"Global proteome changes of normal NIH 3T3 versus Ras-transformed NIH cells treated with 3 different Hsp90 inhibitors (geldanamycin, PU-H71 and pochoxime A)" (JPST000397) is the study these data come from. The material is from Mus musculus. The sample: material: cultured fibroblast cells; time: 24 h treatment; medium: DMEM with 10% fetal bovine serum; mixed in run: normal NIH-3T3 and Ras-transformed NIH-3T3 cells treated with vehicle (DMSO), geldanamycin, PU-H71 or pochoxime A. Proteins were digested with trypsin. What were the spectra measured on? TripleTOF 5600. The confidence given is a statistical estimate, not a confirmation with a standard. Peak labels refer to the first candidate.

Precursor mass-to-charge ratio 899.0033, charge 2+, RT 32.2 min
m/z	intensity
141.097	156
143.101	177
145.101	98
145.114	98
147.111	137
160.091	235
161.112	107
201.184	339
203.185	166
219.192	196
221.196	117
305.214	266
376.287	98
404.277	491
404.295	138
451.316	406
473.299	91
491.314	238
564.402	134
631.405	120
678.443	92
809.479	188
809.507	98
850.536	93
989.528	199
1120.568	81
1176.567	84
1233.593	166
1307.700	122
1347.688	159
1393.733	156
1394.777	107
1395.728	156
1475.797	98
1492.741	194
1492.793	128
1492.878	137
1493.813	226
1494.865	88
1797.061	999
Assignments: y1 = 451.316, y2 = 564.402, y3 = 678.443, y4 = 809.479, y10 = 1393.733, b1 = 404.277, b2 = 491.314, b9 = 1233.593, b2-H2O = 473.299, a1 = 376.287, tag ion = 305.214
First choice: (itraq8)-VSGPDLDMNLK(itraq8)
P(correct): 99%
Modified residues: an iTRAQ 8-plex tag on the N-terminus and an iTRAQ 8-plex tag on K11 | Bonds covered: 6 of 10 | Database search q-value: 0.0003 | Protein match: AHNAK nucleoprotein (Ahnak, E9Q616) | Species: Mus musculus